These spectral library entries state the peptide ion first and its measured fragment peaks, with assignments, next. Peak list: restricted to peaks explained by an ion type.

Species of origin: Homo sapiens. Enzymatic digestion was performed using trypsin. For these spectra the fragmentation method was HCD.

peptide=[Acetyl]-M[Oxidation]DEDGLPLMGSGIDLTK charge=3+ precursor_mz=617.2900
190.053 | 100 <b(1)>; 790.430 | 83 <y(8)>; 921.471 | 54 <y(9)>; 606.172 | 47 <b(5)>; 1131.609 | 46 <y(11)>; 417.125 | 42 <DEDG internal>;
245.077 | 29 <DE internal>; 183.149 | 26 <LP-CO internal>; 211.144 | 24 <LP internal>; 646.379 | 19 <y(6)>; 566.309 | 18 <y(11) 2+>; 733.410 | 16 <y(7)>;
476.272 | 15 <y(4)>; 719.255 | 14 <b(6)>; 305.080 | 14 <b(2)>; 588.161 | 12 <b(5)-H2O>; 248.161 | 11 <y(2)>; 1034.557 | 11 <y(10)>;
162.058 | 11 <a(1)>; 361.245 | 10 <y(3)>; 434.123 | 10 <b(3)>; 655.256 | 9 <b(6)-CH4SO>; 701.244 | 9 <b(6)-H2O>; 772.420 | 9 <y(8)-H2O>;
360.102 | 8 <DED internal>; 542.174 | 8 <b(5)-CH4SO>; 147.113 | 7 <y(1)>; 217.082 | 7 <DE-CO internal>; 549.152 | 6 <b(4)>; 286.140 | 6 <DGL internal>;
1113.594 | 6 <y(11)-H2O>; 903.459 | 6 <y(9)-H2O>
Chance of being right: 0.99

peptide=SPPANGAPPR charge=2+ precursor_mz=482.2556
779.417 | 100 <y(8)>; 157.098 | 52 <a(2)>; 438.739 | 49 <y(9) 2+>; 185.093 | 26 <b(2)>; 611.328 | 19 <y(6)>; 390.212 | 16 <y(8) 2+>;
682.365 | 16 <y(7)>; 497.285 | 16 <y(5)>; 369.226 | 14 <y(3)>; 352.199 | 9 <y(3)-NH3>; 282.146 | 6 <b(3)>; 762.392 | 5 <y(8)-NH3>;
264.135 | 4 <b(3)-H2O>; 473.745 | 4 <precursor-NH3 2+>; 169.098 | 4 <PA internal>; 381.698 | 4 <y(8)-NH3 2+>; 353.184 | 3 <b(4)>; 440.264 | 3 <y(4)>;
141.103 | 3 <PA-CO internal>; 473.248 | 2 <precursor-H2O 2+>; 595.290 | 2 <b(7)>; 175.119 | 2 <y(1)>; 283.141 | 2 <PAN internal>; 594.302 | 2 <y(6)-NH3>;
266.150 | 2 <PPA internal>; 430.226 | 2 <y(9)-NH3 2+>; 255.146 | 1 <y(2)-NH3>; 665.340 | 1 <y(7)-NH3>; 411.198 | 1 <PANGA internal>; 167.082 | 1 <b(2)-H2O>;
351.215 | 1 <y(3)-H2O>; 507.221 | 1 <b(6)-NH3>; 467.227 | 1 <b(5)>
Chance of being right: 0.99

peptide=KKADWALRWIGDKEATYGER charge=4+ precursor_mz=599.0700
129.103 | 100 <b(2) 2+>; 594.812 | 72 <precursor-NH3 4+>; 755.721 | 66 <y(19) 3+>; 625.297 | 65 <y(5)>; 696.331 | 60 <y(6)>; 595.063 | 51 <precursor-NH3 4+ isotope>;
713.022 | 49 <y(18) 3+>; 524.246 | 40 <y(4)>; 720.896 | 38 <b(12) 2+>; 361.186 | 31 <y(3)>; 825.379 | 30 <y(7)>; 175.120 | 28 <y(1)>;
651.004 | 22 <y(16) 3+>; 136.076 | 21 <imm. Y>; 784.937 | 17 <b(13) 2+>; 594.563 | 17 <precursor-H2O 4+>; 566.645 | 16 <b(14) 3+>; 634.869 | 16 <b(10) 2+>;
443.265 | 16 <b(4)>; 159.092 | 14 <imm. W>
Chance of being right: 0.90